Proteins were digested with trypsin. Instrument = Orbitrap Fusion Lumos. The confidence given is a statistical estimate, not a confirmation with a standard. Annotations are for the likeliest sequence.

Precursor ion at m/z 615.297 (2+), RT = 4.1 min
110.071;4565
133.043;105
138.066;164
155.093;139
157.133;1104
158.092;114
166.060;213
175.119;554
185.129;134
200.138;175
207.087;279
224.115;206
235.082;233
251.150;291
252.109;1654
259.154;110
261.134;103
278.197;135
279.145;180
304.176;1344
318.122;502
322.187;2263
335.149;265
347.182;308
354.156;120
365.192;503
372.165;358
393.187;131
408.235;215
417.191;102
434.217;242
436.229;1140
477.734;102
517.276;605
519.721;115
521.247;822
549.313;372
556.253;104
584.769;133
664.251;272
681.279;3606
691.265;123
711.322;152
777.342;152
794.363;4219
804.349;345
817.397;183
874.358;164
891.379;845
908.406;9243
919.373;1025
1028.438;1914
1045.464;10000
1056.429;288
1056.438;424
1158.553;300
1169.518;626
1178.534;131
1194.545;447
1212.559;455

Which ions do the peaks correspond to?
110.071 -> imm. H | 133.043 -> imm. C(cam) | 157.133 -> a2 | 158.092 -> y1-NH3 | 175.119 -> y1 | 185.129 -> b2 | 224.115 -> int. HN-CO | 251.150 -> int. IH | 252.109 -> int. HN | 304.176 -> b3-H2O | 318.122 -> y2-NH3 | 322.187 -> b3 | 335.149 -> y2 | 365.192 -> int. IHN | 408.235 -> a4 | 417.191 -> y3-NH3 | 434.217 -> y3 | 436.229 -> b4 | 521.247 -> y4 | 549.313 -> b5 | 664.251 -> y5-NH3 | 681.279 -> y5 | 777.342 -> y6-NH3 | 794.363 -> y6 | 891.379 -> y7-NH3 | 908.406 -> y7 | 1028.438 -> y8-NH3 | 1045.464 -> y8 | 1158.553 -> y9

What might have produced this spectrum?
AIHNIC(cam)SVC(cam)R
Posterior probability: 99%

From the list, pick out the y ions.
y1, y2, y3, y4, y5, y6, y7, y8 and y9.